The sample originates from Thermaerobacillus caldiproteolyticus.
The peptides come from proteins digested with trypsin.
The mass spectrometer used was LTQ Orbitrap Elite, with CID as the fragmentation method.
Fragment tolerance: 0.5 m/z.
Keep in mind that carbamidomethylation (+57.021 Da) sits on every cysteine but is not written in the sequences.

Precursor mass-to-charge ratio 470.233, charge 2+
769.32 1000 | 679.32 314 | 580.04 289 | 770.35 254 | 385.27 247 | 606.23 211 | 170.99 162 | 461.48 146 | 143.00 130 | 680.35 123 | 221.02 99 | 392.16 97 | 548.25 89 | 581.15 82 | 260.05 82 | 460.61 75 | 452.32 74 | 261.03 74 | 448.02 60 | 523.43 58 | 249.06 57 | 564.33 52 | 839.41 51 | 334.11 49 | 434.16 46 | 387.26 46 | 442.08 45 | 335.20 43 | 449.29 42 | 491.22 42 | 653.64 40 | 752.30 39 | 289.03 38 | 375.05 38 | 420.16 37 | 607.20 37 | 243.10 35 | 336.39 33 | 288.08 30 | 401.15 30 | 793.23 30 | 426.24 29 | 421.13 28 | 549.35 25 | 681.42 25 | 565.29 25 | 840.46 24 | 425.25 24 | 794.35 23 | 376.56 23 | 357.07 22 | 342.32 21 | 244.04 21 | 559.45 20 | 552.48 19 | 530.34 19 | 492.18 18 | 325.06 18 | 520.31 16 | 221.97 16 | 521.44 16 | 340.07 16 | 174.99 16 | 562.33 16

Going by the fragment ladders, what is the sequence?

The precursor m/z of 470.233 at charge 2+ translates to a neutral mass of 938.451 Da.

In the y series, reading runs from the C-terminus and begins at water plus a proton (19.018):
y? 392.16: +373.14 = residues not identified by this step
y? 491.22: +99.06 = V
y? 606.23: +115.01 = D
y? 769.32: +163.09 = Y
The last y ion falls 170.14 short of MH+, which corresponds to tentatively A + V, or G + L/I, order unknown

Starting from a proton (1.007), the b series reads from the N-terminus:
b2 170.99: +169.98 = tentatively A + V, or G + L/I, order unknown
b3 334.11: +163.12 = Y
b4 449.29: +115.18 = D
b5 548.25: +98.96 = V
b6 679.32: +131.07 = M
b7 793.23: +113.91 = N
Gap between the last b ion and the whole peptide (MH+, less water): 128.22 = K/Q

That gives {169.98}YDVMN(K/Q); these steps do not settle the rest.

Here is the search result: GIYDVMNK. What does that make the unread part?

The gap of 169.98 is GI, calculated 170.106.
Peptide mass: 938.453 Da (calculated).

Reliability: secure, 99%
What each peak is: 143.00 -> a2 | 170.99 -> b2 | 243.10 -> y2-H2O | 334.11 -> b3 | 385.27 -> y6(2+) | 392.16 -> y3 | 449.29 -> b4 | 461.48 -> parent-H2O(2+) | 491.22 -> y4 | 492.18 -> y4+i | 548.25 -> b5 | 549.35 -> b5+i | 606.23 -> y5 | 607.20 -> y5+i | 679.32 -> b6 | 680.35 -> b6+i | 752.30 -> y6-NH3 | 769.32 -> y6 | 770.35 -> y6+i | 793.23 -> b7